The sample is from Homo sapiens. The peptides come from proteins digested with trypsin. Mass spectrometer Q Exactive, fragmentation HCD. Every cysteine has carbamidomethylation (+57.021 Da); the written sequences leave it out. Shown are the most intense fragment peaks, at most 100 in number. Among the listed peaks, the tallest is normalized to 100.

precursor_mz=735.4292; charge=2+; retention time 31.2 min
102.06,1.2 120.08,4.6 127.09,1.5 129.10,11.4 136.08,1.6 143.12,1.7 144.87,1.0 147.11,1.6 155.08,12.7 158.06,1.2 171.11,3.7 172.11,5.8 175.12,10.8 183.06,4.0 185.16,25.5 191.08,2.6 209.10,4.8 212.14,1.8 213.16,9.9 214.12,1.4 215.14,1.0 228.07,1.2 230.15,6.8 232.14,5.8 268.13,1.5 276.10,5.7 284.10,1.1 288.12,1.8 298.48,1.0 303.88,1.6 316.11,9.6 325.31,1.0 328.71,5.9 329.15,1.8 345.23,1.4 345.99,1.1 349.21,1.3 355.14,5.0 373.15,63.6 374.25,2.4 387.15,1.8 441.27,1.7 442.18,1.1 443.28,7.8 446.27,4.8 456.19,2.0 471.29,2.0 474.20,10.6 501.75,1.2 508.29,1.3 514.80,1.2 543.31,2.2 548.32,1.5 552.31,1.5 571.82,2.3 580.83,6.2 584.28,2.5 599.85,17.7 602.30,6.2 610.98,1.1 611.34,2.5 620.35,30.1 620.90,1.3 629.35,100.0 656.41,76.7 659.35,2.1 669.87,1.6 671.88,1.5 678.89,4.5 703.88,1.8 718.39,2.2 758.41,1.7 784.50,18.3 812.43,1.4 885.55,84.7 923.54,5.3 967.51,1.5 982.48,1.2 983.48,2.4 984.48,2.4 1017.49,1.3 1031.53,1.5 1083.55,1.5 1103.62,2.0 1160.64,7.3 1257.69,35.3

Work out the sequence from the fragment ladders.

Since the precursor at m/z 735.4292 has charge 2+, its neutral mass is 1468.844 Da.

Reading from the C-terminal end, the y series starts at water plus a proton (19.018):
y1 175.12: +156.10 = R
y2 232.14: +57.02 = G
y3 345.23: +113.09 = L/I
y4 446.27: +101.04 = T
y6 656.41: +210.14 = a mass that would fit L/I + P
y7 784.50: +128.09 = K
y8 885.55: +101.05 = T
y ion 1103.62: +218.07 = a mass that would fit A + M(+15.99), or M + S
y ion 1160.64: +57.02 = G
y ion 1257.69: +97.05 = P
Difference between MH+ and the last y ion: 212.16 = a mass that would fit L/I + V

From these steps alone: [212.16]PG[218.07]TK[210.14]TLGR. I and L are not distinguished.

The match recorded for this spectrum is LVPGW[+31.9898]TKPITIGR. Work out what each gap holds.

- LV: calculated 212.152, observed 212.16
- W[+31.9898]: calculated 218.069, observed 218.07
- PI: calculated 210.137, observed 210.14
Whole peptide: calculated 1468.840 Da, measured 1468.844.

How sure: 0.90
Fragment ions: 127.09 internal PG-CO; 143.12 internal IG-CO; 155.08 internal PG; 171.11 internal IG; 175.12 y1; 185.16 a2; 212.14 internal TK-H2O; 213.16 b2; 215.14 internal IT; 230.15 internal TK; 232.14 y2; 276.10 internal GW[+31.9898]; 328.71 y6(2+); 345.23 y3; 373.15 internal PGW[+31.9898]; 443.28 y8(2+); 446.27 y4; 474.20 internal PGW[+31.9898]T; 543.31 y9-H2O(2+); 552.31 y9(2+); 571.82 y10-H2O(2+); 580.83 y10(2+); 602.30 internal PGW[+31.9898]TK; 611.34 b11-NH3(2+); 620.35 y11-H2O(2+); 629.35 y11(2+); 656.41 y6; 669.87 y12-H2O(2+); 678.89 y12(2+); 784.50 y7; 885.55 y8; 1103.62 y9; 1160.64 y10; 1257.69 y11